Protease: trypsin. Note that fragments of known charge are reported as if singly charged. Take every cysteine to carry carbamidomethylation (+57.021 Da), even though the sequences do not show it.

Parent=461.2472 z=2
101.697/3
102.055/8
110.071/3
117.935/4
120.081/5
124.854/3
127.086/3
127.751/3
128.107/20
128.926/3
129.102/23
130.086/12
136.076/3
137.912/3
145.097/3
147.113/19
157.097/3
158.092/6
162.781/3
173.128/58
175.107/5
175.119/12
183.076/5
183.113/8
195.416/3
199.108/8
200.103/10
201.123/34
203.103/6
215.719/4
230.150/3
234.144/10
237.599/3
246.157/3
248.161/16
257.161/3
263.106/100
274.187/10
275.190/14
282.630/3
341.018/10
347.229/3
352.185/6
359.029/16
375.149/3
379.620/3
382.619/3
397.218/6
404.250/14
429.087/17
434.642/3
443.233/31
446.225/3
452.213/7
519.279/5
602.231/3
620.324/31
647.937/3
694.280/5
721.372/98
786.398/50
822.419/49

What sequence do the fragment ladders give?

The precursor ion at m/z 461.2472 carries charge 2+, so its neutral mass is 920.480 Da.

The y series is read from the C-terminus and starts from water plus a proton (19.018):
y1 147.113: +128.095 = K
y2 248.161: +101.048 = T
y3 347.229: +99.068 = V
y4 404.250: +57.021 = G
y5 519.279: +115.029 = D
y6 620.324: +101.045 = T
y7 721.372: +101.048 = T
y8 822.419: +101.047 = T
Interval from the last y ion to the full peptide (MH+): 99.07 = V

So the match is VTTTDGVTK, and its mass works out to 920.481 Da.

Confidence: 0.99
Ions assigned:
ion	m/z
y1-H2O	129.102
y1-NH3	130.086
y1	147.113
int GV	157.097
a2	173.128
int TT-CO	175.107
b2-H2O	183.113
b2	201.123
int TT	203.103
y2-H2O	230.150
y2	248.161
y3	347.229
y7-H2O++	352.185
int TTDG	375.149
y4	404.250
y5	519.279
y6	620.324
y7	721.372
y8	822.419